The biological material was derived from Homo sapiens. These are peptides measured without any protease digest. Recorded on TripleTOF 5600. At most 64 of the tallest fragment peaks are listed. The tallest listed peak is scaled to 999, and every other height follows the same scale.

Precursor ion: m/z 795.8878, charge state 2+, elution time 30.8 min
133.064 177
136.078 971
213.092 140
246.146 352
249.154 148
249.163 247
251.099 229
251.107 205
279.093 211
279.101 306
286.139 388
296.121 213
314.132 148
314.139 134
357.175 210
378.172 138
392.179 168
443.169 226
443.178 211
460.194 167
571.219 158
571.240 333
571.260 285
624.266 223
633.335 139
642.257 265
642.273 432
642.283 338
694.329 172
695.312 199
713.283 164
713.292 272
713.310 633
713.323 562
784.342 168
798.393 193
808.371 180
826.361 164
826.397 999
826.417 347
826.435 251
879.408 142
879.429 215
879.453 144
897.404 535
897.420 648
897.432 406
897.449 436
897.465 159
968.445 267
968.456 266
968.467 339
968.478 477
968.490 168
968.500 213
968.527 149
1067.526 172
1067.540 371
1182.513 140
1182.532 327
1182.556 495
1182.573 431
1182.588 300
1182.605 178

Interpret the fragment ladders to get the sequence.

Since the precursor at m/z 795.8878 has charge 2+, its neutral mass is 1589.761 Da.

b ions, from the N-terminus, starting at a proton (1.007):
b? 314.132: +313.125 = a stretch that the mass alone does not identify
b? 443.178: +129.046 = E
b? 571.240: +128.062 = Q
b? 642.273: +71.033 = A
b? 713.310: +71.037 = A
b? 826.397: +113.087 = L/I
b? 897.432: +71.035 = A
b? 968.467: +71.035 = A
b? 1067.540: +99.073 = V
b? 1182.556: +115.016 = D
Step from the last b ion to MH+ less water: 390.20 = a stretch that the mass alone does not identify

Putting the steps together: [gap 313.125]EQAALAAVD[gap 390.20]. This is not a full sequence. Read L as L or I.

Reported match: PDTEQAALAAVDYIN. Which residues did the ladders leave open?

- PDT: calculated 313.127, observed 313.125
- YIN: calculated 390.190, observed 390.20
Its calculated mass is 1589.757 Da, and the precursor gives 1589.761.

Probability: 99%
Annotated peaks: 136.08 = immonium Y; 246.15 = y(2); 286.14 = a(3); 296.12 = b(3)-H2O; 314.13 = b(3); 357.18 = int. AAVD; 392.18 = y(3)-NH3; 443.18 = b(4); 571.24 = b(5); 624.27 = b(6)-H2O; 642.27 = b(6); 694.33 = y(6); 695.31 = b(7)-H2O; 713.31 = b(7); 808.37 = b(8)-H2O; 826.40 = b(8); 879.43 = b(9)-H2O; 897.43 = b(9); 968.47 = b(10); 1067.54 = b(11); 1182.56 = b(12)